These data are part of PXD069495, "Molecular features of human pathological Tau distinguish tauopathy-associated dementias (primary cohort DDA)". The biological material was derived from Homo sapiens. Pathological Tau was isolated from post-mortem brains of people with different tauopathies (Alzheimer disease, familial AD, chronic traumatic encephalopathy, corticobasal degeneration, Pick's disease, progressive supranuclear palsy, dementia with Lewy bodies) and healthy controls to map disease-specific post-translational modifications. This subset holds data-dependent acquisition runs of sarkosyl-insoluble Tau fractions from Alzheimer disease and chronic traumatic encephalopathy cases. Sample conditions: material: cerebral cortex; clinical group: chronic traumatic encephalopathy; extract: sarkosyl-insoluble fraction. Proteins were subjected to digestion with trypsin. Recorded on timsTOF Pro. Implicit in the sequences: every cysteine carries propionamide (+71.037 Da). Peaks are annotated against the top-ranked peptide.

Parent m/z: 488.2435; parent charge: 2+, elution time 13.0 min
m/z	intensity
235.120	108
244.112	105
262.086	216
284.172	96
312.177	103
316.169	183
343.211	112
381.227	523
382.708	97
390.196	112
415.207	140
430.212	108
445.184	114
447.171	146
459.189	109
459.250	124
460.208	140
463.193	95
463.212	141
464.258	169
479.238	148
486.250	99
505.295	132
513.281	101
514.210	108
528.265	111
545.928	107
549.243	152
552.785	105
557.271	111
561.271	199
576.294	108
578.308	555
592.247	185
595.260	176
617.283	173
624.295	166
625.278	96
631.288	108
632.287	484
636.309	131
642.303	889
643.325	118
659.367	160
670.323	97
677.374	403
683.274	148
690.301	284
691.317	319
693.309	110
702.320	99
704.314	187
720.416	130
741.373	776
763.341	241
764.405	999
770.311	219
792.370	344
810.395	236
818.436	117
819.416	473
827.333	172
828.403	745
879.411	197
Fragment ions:
284.172 → y2 +HK
381.227 → y3 +P
528.265 → y4 +M(ox)
642.303 → y5 +N
741.373 → y6 +V
828.403 → y7 +S
595.260 → b5
578.308 → y5-CH4SO
625.278 → y5-NH3
677.374 → y6-CH4SO
764.405 → y7-CH4SO
810.395 → y7-H2O
316.169 → b3-H2O
430.212 → b4-H2O
479.238 → precursor-H2O++
Ranked matches:
#1 FSVNM(ox)PHK, 99%
Modifications: oxidation on M5 | Molecular formula: C43H66N12O12S | Calculated monoisotopic mass: 974.4644 Da | Share of listed intensity explained: 43% | Bonds covered: 6 of 7 | From protein: Protein kinase C epsilon type (PRKCE, Q02156) | Protein's organism: Homo sapiens | Observed mass: 974.472 Da | Order not fixed by the main ion series: H7-K8